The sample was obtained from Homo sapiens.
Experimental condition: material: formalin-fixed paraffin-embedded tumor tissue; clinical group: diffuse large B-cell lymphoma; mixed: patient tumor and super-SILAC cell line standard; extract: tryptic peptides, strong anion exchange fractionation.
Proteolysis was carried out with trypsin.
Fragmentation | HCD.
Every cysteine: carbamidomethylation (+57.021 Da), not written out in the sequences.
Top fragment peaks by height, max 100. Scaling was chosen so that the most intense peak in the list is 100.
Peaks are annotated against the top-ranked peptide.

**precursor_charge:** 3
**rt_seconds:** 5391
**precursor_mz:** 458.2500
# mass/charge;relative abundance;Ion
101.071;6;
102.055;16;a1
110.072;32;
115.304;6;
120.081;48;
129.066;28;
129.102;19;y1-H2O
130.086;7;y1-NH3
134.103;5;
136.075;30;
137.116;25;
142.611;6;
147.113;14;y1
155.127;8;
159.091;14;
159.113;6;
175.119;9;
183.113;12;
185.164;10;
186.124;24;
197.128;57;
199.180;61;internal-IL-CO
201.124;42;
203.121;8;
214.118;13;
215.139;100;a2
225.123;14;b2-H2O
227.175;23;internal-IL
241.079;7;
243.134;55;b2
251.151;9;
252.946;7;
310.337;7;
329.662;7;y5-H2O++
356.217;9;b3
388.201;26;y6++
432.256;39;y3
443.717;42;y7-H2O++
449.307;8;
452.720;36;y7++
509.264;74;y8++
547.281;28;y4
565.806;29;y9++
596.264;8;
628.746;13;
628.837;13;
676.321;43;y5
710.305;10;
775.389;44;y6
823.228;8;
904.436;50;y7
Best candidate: EILLQ[+0.9840]VEDERK
Estimated confidence: confident
Elemental formula: C59H101N15O22
Calculated mass: 1371.7246 Da
Mass error: +2.6 ppm
Share of listed intensity explained: 61%
Bonds covered: 8 of 10
Source protein: Myosin-11 (MYH11, P35749)
Position in protein: 1853-1863